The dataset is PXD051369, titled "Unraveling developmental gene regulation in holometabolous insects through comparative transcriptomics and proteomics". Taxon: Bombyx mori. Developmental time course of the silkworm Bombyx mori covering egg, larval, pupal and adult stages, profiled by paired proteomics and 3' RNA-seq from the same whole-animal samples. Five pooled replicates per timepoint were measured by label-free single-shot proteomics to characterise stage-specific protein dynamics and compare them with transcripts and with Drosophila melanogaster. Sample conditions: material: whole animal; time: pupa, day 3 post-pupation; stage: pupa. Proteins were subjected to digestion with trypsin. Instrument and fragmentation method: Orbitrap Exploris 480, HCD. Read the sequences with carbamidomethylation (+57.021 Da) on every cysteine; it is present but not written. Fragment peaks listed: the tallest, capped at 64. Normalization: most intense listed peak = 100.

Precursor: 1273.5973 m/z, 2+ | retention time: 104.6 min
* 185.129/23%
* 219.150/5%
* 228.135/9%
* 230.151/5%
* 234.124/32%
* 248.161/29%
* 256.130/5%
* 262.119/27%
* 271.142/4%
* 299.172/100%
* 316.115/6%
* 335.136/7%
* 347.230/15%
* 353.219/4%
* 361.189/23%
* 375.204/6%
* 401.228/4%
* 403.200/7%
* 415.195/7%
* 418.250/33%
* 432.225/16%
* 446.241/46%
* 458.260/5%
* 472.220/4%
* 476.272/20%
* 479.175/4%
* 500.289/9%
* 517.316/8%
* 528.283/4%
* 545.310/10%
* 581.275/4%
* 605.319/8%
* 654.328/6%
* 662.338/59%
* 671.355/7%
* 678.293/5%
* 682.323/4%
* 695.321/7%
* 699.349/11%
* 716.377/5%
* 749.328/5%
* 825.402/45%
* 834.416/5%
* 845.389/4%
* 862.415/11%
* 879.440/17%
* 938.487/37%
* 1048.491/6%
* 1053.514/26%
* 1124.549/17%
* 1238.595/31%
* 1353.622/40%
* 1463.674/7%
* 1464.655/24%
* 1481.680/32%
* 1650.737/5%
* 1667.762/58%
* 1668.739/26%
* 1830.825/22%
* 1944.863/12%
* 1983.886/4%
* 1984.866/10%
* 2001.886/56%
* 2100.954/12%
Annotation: b2 (185.129), int IN (228.135), y2-H2O (230.151), int NF-CO (234.124), y2 (248.161), int NF (262.119), int VGN (271.142), b3 (299.172), int GEE (316.115), int GNY (335.136), y3 (347.230), int NFV (361.189), int INF (375.204), a4 (418.250), b4 (446.241), y4-H2O (458.260), y4 (476.272), int YGEE (479.175), a5 (517.316), b5-NH3 (528.283), b5 (545.310), y5 (605.319), y6 (662.338), b7-NH3 (699.349), b7 (716.377), y7 (825.402), b8-NH3 (862.415), b8 (879.440), y8 (938.487), b9-NH3 (1048.491), y9 (1053.514), y10 (1124.549), y11 (1238.595), y12 (1353.622), y13-H2O (1463.674), y13-NH3 (1464.655), y13 (1481.680), y14-NH3 (1650.737), y14 (1667.762), y15 (1830.825), y16 (1944.863), y17-H2O (1983.886), y17-NH3 (1984.866), y17 (2001.886), y18 (2100.954)
Suggested sequence: AINFVGNYWQDNADLYGEEVTK
How sure: almost certain
Other contenders: none close
Modifications: none; Chemical formula: C115H164N28O38; Backbone bonds with an ion: 19 of 21; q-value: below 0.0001; Stretches of unproven order: A1-I2, T21-K22